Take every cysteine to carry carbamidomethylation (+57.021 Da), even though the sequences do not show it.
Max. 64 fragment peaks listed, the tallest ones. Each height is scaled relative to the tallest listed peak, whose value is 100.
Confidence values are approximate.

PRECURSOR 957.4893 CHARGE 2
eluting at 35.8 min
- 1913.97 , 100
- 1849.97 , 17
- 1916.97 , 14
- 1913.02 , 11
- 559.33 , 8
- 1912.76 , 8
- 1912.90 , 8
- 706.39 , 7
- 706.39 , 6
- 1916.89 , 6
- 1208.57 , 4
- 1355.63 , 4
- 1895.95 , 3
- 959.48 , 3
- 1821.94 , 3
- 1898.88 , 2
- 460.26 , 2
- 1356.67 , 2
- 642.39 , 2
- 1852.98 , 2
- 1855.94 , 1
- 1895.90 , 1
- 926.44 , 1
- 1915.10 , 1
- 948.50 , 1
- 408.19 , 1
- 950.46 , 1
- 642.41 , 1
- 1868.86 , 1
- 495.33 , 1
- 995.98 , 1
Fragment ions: 408.19: y4; 926.44: y9; 1208.57: y12 +PGQ; 1355.63: y13 +F; 460.26: b4; 559.33: b5 +V; 706.39: b6 +F; 495.33: b5-CH4SO; 642.39: b6-CH4SO; 1913.97: parent
Leading candidate: M(+15.99)KALVFPGQGSQFVGM(+15.99)GK [highly likely]
Precursor error: +5.3 ppm | Share of listed intensity explained: 58% | Bonds covered: 5 of 17 | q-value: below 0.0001 | Source protein: Malonyl CoA-acyl carrier protein transacylase (fabD, A0A3M7TD08) | Location: 1-18 | Protein's organism: Chryseobacterium nematophagum | Measured neutral mass: 1912.964 Da

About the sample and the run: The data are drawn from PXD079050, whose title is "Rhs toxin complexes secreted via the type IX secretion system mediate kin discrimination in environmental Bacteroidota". Sample species: Chryseobacterium nematophagum. Experimental condition: material: culture supernatant (secreted proteins); time: overnight culture; extract: TCA precipitation. The digesting enzyme was trypsin. Instrument for these spectra: timsTOF HT.